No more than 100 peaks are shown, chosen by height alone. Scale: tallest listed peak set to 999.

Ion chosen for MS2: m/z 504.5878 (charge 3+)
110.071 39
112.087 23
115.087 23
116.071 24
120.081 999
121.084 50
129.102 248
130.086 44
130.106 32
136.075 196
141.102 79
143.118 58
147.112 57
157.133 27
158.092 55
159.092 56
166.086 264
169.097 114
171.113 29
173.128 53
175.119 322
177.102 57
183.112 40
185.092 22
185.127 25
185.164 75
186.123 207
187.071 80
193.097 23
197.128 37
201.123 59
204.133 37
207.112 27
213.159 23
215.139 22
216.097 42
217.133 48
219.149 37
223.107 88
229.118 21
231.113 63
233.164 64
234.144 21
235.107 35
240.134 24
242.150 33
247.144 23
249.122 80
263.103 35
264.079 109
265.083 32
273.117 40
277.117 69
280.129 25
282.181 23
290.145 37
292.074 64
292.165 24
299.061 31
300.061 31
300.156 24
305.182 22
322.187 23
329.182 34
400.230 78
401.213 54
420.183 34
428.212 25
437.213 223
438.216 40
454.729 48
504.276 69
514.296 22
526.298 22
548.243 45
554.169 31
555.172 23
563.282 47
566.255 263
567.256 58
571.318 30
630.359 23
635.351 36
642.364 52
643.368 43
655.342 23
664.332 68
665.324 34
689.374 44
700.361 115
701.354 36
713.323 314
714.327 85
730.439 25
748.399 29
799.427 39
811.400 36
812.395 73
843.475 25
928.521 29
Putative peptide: (cam)-KSQLGEVFEFDR [0.60]; K(cam)SQLGEVFEFDR [0.25]
Localization is not certain.
Source protein: Photosystem II CP47 reaction center protein (psbB, A0A6B9XNA4) | Location: 423-434
Peak annotations, assuming the first:
* 120.081 = imm. F
* 175.119 = y1
* 713.323 = y5
* 566.255 = y4
* 437.213 = y3
* 186.123 = b1
* 700.361 = b6
* 714.327 = y5 isotope
* 249.122 = FE-CO internal
* 187.071 = GE internal
* 812.395 = y6
* 277.117 = FE internal
* 201.123 = EV-CO internal
* 143.118 = LG-CO internal
* 567.256 = y4 isotope
* 158.092 = y1-NH3
* 401.213 = b3
* 121.084 = imm. F isotope
* 548.243 = y4-H2O
* 216.097 = SQ internal
* 438.216 = y3 isotope
* 273.117 = y2-NH3
* 799.427 = b7
* 219.149 = VF-CO internal
* 290.145 = y2
* 235.107 = FD-CO internal
* 263.103 = FD internal
* 329.182 = SQL internal
* 420.183 = y3-NH3
* 242.150 = QL internal
* 571.318 = b5
* 171.113 = LG internal
* 428.212 = QLGE internal
* 300.156 = LGE internal
* 247.144 = VF internal
* 112.087 = imm. R-NH3
* 514.296 = b4
* 229.118 = EV internal

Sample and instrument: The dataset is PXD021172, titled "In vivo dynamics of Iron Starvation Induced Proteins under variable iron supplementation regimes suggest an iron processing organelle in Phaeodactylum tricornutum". In terms of species, the sample is from Phaeodactylum tricornutum. Conditions of this sample: material: cells. Digestion of the proteins employed trypsin. The instrument used was Q Exactive Plus.